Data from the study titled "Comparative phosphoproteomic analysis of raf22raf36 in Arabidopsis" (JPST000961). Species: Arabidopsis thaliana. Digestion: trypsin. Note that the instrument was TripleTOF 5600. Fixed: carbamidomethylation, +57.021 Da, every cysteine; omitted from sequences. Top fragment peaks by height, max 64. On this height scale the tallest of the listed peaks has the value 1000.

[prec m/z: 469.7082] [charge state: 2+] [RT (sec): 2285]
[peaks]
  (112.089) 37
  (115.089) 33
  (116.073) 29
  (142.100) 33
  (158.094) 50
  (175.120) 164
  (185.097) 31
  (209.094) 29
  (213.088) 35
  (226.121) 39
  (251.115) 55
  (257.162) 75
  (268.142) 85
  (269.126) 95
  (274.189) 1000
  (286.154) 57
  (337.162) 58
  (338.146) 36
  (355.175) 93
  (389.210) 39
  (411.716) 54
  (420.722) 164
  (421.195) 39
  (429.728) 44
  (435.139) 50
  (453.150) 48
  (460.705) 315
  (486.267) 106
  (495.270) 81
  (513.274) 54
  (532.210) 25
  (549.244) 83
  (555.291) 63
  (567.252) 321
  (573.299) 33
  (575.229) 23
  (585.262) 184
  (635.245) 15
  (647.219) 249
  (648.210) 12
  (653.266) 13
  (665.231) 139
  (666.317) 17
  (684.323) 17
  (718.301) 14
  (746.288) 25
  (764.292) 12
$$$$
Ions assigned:
m/z 175.120: y1
m/z 274.189: y2
m/z 389.210: y3
m/z 486.267: y4
m/z 653.266: y5
m/z 286.154: b2
m/z 453.150: b3
m/z 665.231: b5
m/z 764.292: b6
m/z 158.094: y1-NH3
m/z 257.162: y2-NH3
m/z 555.291: y5-H3PO4
m/z 635.245: y5-H2O
m/z 268.142: b2-H2O
m/z 269.126: b2-NH3
m/z 355.175: b3-H3PO4
m/z 435.139: b3-H2O
m/z 567.252: b5-H3PO4
m/z 647.219: b5-H2O
m/z 648.210: b5-NH3
m/z 666.317: b6-H3PO4
m/z 746.288: b6-H2O
m/z 420.722: prec-H3PO4²⁺
m/z 460.705: prec-H2O²⁺
m/z 213.088: int PD
Peptide call: ERS[Phospho]PDVR [99%]
Modifications: phosphorylation on S3 | Chemical formula: C34H60N13O16P | Calculated mass: 937.4019 Da | Backbone bonds with an ion: 5 of 6